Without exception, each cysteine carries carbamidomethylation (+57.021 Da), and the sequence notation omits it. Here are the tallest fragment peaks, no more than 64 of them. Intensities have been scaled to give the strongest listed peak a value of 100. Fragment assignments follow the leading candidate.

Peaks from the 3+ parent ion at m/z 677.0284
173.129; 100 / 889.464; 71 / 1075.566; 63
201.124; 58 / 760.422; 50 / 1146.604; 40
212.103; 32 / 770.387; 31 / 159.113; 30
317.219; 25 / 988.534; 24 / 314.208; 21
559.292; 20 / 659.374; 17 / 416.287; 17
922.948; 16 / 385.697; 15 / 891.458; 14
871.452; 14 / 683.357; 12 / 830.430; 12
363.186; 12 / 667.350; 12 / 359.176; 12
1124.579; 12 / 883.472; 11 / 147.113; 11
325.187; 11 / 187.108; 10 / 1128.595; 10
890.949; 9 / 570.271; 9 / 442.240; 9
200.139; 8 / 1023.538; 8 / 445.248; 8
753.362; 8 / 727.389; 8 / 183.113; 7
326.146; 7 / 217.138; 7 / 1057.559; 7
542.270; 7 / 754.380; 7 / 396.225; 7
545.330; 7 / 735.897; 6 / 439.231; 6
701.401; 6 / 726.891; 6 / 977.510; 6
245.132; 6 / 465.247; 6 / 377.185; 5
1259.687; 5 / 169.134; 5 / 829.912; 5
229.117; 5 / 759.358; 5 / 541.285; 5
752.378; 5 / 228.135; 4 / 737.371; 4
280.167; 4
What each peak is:
| m/z | ion |
|---|---|
| 147.113 | y1 |
| 159.113 | y3 2+ |
| 173.129 | a2 |
| 183.113 | b2-H2O |
| 187.108 | SV internal |
| 200.139 | NI-CO internal |
| 201.124 | b2 |
| 212.103 | NP internal |
| 217.138 | LM-CO internal |
| 228.135 | NI internal |
| 229.117 | VQ[+0.9840] internal |
| 245.132 | LM internal |
| 314.208 | b3 |
| 317.219 | y3 |
| 325.187 | PNI internal |
| 326.146 | NPN internal |
| 359.176 | LMN internal |
| 396.225 | PNIA internal |
| 416.287 | y4 |
| 439.231 | NPNI internal |
| 445.248 | b4 |
| 541.285 | b5-H2O |
| 542.270 | b5-NH3 |
| 545.330 | y5 |
| 559.292 | b5 |
| 659.374 | y6 |
| 726.891 | y14-H2O 2+ |
| 727.389 | y14-NH3 2+ |
| 735.897 | y14 2+ |
| 752.378 | b7-H2O |
| 753.362 | b7-NH3 |
| 760.422 | y7 |
| 770.387 | b7 |
| 871.452 | y8-H2O |
| 883.472 | b8 |
| 889.464 | y8 |
| 988.534 | y9 |
| 1023.538 | b10-H2O |
| 1057.559 | y10-H2O |
| 1075.566 | y10 |
| 1128.595 | y11-H2O |
| 1146.604 | y11 |
| 1259.687 | y12 |
Sequences that fit:
1. TVLMNPNIASVQ[+0.9840]TNEVGLK, probability 0.99
Mods: deamidation on Q12
Calculated monoisotopic mass: 2028.0561 Da
Backbone bonds with an ion: 15 of 18
From protein: Carbamoyl-phosphate synthase [ammonia], mitochondrial (Cps1, Q8C196)
Precursor neutral mass: 2028.063 Da

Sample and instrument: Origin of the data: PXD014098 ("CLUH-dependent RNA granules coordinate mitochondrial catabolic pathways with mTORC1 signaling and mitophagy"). Material from Mus musculus was analysed. Recorded for this sample: material: primary hepatocytes; genotype: liver-specific Cluh knockout. Enzyme used for proteolysis: trypsin. Acquired on Q Exactive with HCD.